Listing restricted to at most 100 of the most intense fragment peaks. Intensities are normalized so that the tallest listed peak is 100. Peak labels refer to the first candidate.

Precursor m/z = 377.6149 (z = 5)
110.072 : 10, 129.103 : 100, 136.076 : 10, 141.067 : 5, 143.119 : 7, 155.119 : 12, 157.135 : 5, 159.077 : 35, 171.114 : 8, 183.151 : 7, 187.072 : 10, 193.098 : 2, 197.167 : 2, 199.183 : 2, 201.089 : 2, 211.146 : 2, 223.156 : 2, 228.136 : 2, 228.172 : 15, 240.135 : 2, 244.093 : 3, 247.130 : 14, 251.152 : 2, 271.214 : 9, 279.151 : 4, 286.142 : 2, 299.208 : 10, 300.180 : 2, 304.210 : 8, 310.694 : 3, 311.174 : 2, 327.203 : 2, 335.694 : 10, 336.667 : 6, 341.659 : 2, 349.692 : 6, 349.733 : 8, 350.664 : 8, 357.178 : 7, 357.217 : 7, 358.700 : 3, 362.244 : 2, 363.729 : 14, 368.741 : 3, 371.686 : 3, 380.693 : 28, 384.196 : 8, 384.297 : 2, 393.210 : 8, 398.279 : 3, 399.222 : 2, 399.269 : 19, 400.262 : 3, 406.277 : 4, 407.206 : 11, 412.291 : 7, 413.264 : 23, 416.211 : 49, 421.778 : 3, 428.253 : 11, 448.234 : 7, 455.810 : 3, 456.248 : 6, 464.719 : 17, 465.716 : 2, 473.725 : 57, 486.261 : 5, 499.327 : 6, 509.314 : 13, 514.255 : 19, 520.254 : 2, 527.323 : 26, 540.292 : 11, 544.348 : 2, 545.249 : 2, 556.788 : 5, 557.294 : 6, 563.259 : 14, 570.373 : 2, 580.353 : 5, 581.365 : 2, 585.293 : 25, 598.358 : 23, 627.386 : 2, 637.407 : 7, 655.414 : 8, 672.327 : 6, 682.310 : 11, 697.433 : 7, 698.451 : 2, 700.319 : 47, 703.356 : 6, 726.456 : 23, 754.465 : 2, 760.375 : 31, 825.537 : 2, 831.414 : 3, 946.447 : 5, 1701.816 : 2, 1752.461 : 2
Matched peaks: 247.130 y2, 540.292 y4, 703.356 y5, 760.375 y6, 380.693 y6(2+), 831.414 y7, 416.211 y7(2+), 946.447 y8, 473.725 y8(2+), 228.172 b2, 357.217 b3, 428.253 b4, 527.323 b5, 655.414 b6, 413.264 b8(2+), 371.686 y6-H2O(2+), 407.206 y7-H2O(2+), 464.719 y8-H2O(2+), 211.146 b2-NH3, 509.314 b5-H2O, 637.407 b6-H2O, 368.741 b7-H2O(2+), 499.327 a5, 244.093 internal DAG, 299.208 internal AVK, 357.178 internal IDAG, 398.279 internal AVKV, 412.291 internal KVAI, 448.234 internal AGYR, 514.255 internal GYRH, 110.072 imm H, 136.076 imm Y
Suggested sequence: VKEAVKVAIDAGYRHID - high, 98%
Formula: C84H138N24O25
Mass error: +6.2 ppm
Intensity explained: 44%
Bond coverage: 12 of 16
Source protein: Aldo-keto reductase family 1 member B10 (AKR1B10, O60218)
Residues: 28-44
Observed mass: 1883.038 Da
Order not shown by the fragments: V1-K2, V7-A8, R14-H15, I16-D17

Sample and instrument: The biological source of the sample is Homo sapiens. Tandem mass spectra were obtained by HCD.